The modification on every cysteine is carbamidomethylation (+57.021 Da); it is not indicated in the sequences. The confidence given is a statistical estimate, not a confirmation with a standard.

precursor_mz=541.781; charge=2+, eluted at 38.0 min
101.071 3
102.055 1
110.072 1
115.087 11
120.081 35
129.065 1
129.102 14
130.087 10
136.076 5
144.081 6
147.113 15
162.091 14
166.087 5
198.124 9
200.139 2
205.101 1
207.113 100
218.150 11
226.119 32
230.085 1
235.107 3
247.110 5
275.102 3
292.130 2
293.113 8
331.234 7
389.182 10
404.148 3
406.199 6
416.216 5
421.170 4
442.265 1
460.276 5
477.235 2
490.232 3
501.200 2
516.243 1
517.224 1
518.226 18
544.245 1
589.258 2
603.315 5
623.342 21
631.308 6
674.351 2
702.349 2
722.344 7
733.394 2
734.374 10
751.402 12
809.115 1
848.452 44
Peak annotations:
ion	m/z
imm Q	101.071
imm E	102.055
imm F	120.081
y1-H2O+	129.102
y1-NH3+	130.087
imm Y	136.076
y1+	147.113
internal PQ-CO	198.124
y2-H2O+	200.139
a2+	207.113
y2+	218.150
internal PQ	226.119
b2+	235.107
internal YE-H2O	275.102
internal QY	292.130
internal YE	293.113
y3+	331.234
internal PQY	389.182
internal YEL	406.199
y7-NH3++	416.216
internal QYE	421.170
y4-H2O+	442.265
y4+	460.276
internal YELA	477.235
internal PQYE	518.226
y5+	623.342
internal PQYEL	631.308
internal PQYELA	702.349
y6-H2O+	733.394
y6-NH3+	734.374
y6+	751.402
y7+	848.452
Peptide candidates:
1. SFPQYELAK - 0.99
Chemical formula: C51H75N11O15; Calculated monoisotopic mass: 1081.5444 Da; Explained intensity: 85%; Bond coverage: 7 of 8; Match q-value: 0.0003; Neutral mass: 1081.547 Da; Residues the ladder does not order: S1-F2

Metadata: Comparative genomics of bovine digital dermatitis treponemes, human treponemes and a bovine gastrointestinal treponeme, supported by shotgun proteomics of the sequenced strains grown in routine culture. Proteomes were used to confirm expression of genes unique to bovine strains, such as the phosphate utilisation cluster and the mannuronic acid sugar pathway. Sample details: organism: Treponema pedis; material: cell pellet. Peptides were generated by digestion with trypsin. Spectra from Q Exactive.